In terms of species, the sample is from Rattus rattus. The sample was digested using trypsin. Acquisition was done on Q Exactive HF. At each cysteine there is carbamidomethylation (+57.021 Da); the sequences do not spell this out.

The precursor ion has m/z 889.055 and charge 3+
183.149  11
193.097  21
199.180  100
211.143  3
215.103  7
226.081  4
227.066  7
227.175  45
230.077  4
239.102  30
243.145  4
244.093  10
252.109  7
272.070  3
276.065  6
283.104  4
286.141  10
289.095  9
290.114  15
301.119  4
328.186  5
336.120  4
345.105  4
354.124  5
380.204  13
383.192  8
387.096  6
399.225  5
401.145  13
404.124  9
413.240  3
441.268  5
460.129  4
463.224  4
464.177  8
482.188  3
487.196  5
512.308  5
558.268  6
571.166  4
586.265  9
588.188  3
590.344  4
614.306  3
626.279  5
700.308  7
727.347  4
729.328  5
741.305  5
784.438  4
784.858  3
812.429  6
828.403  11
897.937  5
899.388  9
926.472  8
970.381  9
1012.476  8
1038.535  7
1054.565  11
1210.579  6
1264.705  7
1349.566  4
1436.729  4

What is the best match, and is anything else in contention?
LIVDAYHNKPIGDQDDNDCQDGY
Estimated probability: 0.99
Other contenders: none in contention

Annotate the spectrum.
y2 (239.102); y3 (354.124); y4 (482.188); b2 (227.175); b4 (441.268); b5 (512.308); b7 (812.429); b8 (926.472); b9 (1054.565); b11 (1264.705); b16++ (897.937); b18++ (1012.476); y3-H2O (336.120); y4-H2O (464.177); a2 (199.180); a7 (784.438); int PI-CO (183.149); int PI (211.143); int VD (215.103); int DN (230.077); int NK (243.145); int DQ (244.093); int HN (252.109); int DC (276.065); int VDA (286.141); int CQ (289.095); int IVD (328.186); int DDN (345.105); int HNK (380.204); int PIGD (383.192); int IVDA (399.225); int DCQ (404.124); int DDND (460.129); int DAYH (487.196); int PIGDQD (626.279)

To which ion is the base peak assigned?
It is a2 at m/z 199.180: the first 2 residues (LI), charge 1+, minus CO.

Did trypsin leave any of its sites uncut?
No site was missed.